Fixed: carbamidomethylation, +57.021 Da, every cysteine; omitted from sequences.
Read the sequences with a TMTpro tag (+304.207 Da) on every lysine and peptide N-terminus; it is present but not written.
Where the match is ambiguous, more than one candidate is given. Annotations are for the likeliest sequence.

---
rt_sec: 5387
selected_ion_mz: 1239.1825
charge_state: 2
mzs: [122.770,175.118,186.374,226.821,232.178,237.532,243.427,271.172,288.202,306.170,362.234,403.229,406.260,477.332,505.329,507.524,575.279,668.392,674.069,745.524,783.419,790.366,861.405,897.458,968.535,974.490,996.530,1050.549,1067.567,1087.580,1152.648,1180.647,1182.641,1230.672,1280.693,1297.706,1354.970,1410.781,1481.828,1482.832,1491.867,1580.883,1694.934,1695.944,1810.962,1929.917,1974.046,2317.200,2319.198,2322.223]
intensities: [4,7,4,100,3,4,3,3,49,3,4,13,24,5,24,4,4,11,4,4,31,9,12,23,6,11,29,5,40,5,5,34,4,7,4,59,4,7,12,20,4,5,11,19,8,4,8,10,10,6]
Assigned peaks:
- y1 +R, 175.118
- y2 +I, 288.202
- y3 +D, 403.229
- y5 +GD, 575.279
- y8 +GAS, 790.366
- y9 +A, 861.405
- y10 +I, 974.490
- y11 +I, 1087.580
- y13 +PL, 1297.706
- y14 +I, 1410.781
- y15 +A, 1481.828
- y16 +V, 1580.883
- y17 +N, 1694.934
- b1 +T, 406.260
- b2 +V, 505.329
- b3 +Y, 668.392
- b4 +D, 783.419
- b5 +N, 897.458
- b6 +V, 996.530
- b7 +A, 1067.567
- b8 +I, 1180.647
- y2-NH3, 271.172
- y12-H2O, 1182.641
- y13-NH3, 1280.693
- b7-NH3, 1050.549
- a2, 477.332
- a6, 968.535
- a8, 1152.648
- parent-NH3(2+), 1230.672
- y15 13C, 1482.832
- y17 13C, 1695.944
Matches:
  TVYDNVAIPLIIAGASGDDIR: 99%
Chemical formula: C104[13C]7H182N26[15N]2O35 | Theoretical neutral mass: 2476.3498 Da | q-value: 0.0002 | Precursor neutral mass: 2476.350 Da | Order taken from the database: P9-L10, G14-S16, G17-D18

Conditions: Proteolysis: trypsin. Instrument | Orbitrap Fusion Lumos.